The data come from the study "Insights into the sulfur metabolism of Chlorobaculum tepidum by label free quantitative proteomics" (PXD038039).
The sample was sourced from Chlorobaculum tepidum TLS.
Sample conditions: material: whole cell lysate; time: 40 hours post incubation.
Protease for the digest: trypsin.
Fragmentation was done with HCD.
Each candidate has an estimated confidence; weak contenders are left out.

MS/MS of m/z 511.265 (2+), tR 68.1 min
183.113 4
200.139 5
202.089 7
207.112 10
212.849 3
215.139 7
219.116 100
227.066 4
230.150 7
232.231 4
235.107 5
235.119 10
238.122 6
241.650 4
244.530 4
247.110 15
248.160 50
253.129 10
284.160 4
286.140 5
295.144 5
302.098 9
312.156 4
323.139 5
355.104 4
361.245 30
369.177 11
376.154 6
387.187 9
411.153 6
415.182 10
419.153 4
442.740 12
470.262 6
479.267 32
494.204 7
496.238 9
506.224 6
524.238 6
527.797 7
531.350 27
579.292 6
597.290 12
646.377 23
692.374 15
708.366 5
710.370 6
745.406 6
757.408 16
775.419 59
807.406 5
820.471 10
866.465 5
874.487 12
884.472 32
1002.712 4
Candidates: {"M(ox)VEDGILTK": "99%"}
Elemental formula: C43H76N10O16S
Monoisotopic mass: 1020.5161 Da
Cleavages seen: 6 of 8
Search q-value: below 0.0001
From protein: DUF3467 domain-containing protein (CT0924, Q8KDX0)
Taxon: Chlorobaculum tepidum
Observed mass: 1020.515 Da
Order not fixed by the main ion series: G5-I6, T8-K9
Peak labels:
y2 248.160
y3 361.245
y5 531.350
y6 646.377
y7 775.419
y8 874.487
b2 247.110
b3 376.154
y2-H2O 230.150
y7-H2O 757.408
b2-CH4SO 183.113
b3-CH4SO 312.156
b6-CH4SO 597.290
b7-CH4SO 710.370
a2 219.116
p-CH4SO^2 479.267
int LT 215.139
int DGI 286.140
int EDG 302.098
int EDGI 415.182